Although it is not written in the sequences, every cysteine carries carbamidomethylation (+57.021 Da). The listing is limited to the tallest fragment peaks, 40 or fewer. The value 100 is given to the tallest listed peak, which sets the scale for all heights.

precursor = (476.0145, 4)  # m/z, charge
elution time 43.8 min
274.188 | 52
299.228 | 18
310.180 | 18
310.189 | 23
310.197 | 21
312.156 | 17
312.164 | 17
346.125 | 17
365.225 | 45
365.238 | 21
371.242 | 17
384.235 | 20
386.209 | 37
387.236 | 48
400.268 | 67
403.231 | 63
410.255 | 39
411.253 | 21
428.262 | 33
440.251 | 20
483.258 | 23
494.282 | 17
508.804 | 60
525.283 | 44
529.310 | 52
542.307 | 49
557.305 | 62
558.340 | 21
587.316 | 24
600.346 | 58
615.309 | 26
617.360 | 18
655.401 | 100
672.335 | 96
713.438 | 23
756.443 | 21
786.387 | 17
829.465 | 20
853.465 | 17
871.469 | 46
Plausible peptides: {"GRLTEDNVKDTLREVR": "99%"}
Modifications: none
Elemental formula: C78H137N27O28
Calculated mass: 1900.0126 Da
Intensity explained: 67%
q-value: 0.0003
Observed mass: 1900.029 Da
Explained peaks: y2 at 274.188, y3 at 403.231, y6^2 at 387.236, y8^2 at 508.804, y9^2 at 558.340, b4 at 428.262, b5 at 557.305, b6 at 672.335, b7 at 786.387, b11^2 at 615.309, y3-17 at 386.209, y4-17 at 542.307, y5-17 at 655.401, y6-17 at 756.443, y7-17 at 871.469, b3-17 at 310.189, b4-18 at 410.255, a4 at 400.268, a5 at 529.310, int(TED) at 346.125, int(RLT) at 371.242

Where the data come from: The digesting enzyme was trypsin.